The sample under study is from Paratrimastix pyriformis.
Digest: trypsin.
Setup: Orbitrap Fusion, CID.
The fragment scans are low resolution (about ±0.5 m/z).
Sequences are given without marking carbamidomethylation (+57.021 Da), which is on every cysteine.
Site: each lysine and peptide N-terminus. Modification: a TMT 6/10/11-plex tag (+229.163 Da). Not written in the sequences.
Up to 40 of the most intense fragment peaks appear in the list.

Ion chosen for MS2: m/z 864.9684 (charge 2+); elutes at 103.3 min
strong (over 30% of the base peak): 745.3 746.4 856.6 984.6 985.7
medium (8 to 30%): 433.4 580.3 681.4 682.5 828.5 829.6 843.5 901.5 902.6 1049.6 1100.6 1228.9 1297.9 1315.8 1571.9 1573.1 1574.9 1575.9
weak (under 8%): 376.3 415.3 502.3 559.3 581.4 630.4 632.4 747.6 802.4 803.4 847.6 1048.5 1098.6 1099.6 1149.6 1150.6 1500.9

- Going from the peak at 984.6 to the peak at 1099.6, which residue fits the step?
  Delta = 115.0; match: aspartate (D) (residue mass 115.0).

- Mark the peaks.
    376.3 y1
  433.4 y2
  580.3 y3
  681.4 y4
  828.5 y5
  984.6 y7
  1099.6 y8
  502.3 b3
  559.3 b4
  630.4 b5
  745.3 b6
  802.4 b7
  901.5 b8
  1048.5 b9
  1149.6 b10
  581.4 y3 iso1
  746.4 b6 iso1
  803.4 b7 iso1

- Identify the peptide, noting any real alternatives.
  1) GQSGADGVFTFGK (99%)

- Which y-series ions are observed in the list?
  y1, y2, y3, y4, y5, y7 and y8.